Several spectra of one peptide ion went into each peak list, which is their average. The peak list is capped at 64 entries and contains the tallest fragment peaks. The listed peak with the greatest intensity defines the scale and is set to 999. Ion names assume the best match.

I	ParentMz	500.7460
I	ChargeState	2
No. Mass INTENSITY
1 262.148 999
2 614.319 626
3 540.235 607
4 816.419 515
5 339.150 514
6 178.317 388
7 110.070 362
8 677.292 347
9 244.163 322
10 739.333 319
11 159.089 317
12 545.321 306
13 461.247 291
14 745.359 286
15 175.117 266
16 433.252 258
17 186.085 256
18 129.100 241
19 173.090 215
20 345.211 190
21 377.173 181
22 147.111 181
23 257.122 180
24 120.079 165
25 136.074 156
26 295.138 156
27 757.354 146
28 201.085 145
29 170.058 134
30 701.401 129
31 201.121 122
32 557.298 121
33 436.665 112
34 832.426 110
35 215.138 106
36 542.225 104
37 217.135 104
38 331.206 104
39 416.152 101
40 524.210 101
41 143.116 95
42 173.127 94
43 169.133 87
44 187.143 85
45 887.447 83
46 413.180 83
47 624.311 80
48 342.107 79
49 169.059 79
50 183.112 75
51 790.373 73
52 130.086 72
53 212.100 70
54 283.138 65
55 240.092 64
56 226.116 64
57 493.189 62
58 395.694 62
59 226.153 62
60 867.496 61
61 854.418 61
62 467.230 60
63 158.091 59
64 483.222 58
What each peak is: {"y1 +R": 175.117, "y2 +S": 262.148, "y3 +D": 377.173, "y4 +Y": 540.235, "y5 +H": 677.292, "y5++": 339.150, "y6 +L": 790.373, "y6++": 395.694, "b4": 461.247, "b5 +Y": 624.311, "b6 +D": 739.333, "y1-NH3": 158.091, "a2": 183.112, "a4": 433.252, "internal HYD": 416.152, "immonium H": 110.070, "immonium Y": 136.074}
Best hit: Q[Gln->pyro-Glu]VLHYDSR
Confidence: 99%
Matched intensity: 40%
Backbone bonds with an ion: 6 of 7
Order not fixed by the main ion series: Q1-V2

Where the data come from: Species of origin: Escherichia coli. The fragments were produced by HCD.